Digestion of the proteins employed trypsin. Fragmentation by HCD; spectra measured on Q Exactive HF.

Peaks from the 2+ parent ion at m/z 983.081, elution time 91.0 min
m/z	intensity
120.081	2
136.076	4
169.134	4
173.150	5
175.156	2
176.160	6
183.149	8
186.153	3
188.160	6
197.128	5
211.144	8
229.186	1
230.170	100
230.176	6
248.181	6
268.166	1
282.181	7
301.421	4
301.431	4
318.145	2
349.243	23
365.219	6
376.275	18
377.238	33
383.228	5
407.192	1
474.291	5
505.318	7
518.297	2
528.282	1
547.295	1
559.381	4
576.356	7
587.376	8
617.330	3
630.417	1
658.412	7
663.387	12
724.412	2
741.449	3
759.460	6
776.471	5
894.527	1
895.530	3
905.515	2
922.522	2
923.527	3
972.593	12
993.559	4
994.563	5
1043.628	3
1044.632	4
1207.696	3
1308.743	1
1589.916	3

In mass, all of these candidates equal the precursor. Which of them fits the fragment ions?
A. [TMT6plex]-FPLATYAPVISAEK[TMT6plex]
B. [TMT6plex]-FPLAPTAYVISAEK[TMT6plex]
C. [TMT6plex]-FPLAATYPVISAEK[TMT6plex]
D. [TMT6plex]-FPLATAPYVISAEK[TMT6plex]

[TMT6plex]-FPLATYAPVISAEK[TMT6plex], choice A.

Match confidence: very high
Fragment assignments: immonium F (120.08) | immonium Y (136.08) | internal-PV-CO (169.13) | internal-PL-CO (183.15) | internal-PV (197.13) | internal-PL (211.14) | tag ion (230.17) | internal-APV (268.17) | internal-PLA (282.18) | a1 (349.24) | y1 (376.28) | b1 (377.24) | internal-PLAT (383.23) | internal-ATYA (407.19) | b2 (474.29) | y2 (505.32) | a3 (559.38) | y3 (576.36) | b3 (587.38) | internal-PLATYA (617.33) | a4 (630.42) | b4 (658.41) | y4 (663.39) | b5-H2O (741.45) | b5 (759.46) | y5 (776.47) | a6 (894.53) | b6 (922.52) | y7 (972.59) | b7 (993.56) | b7 M+1 (994.56) | y8 (1043.63) | y8 M+1 (1044.63)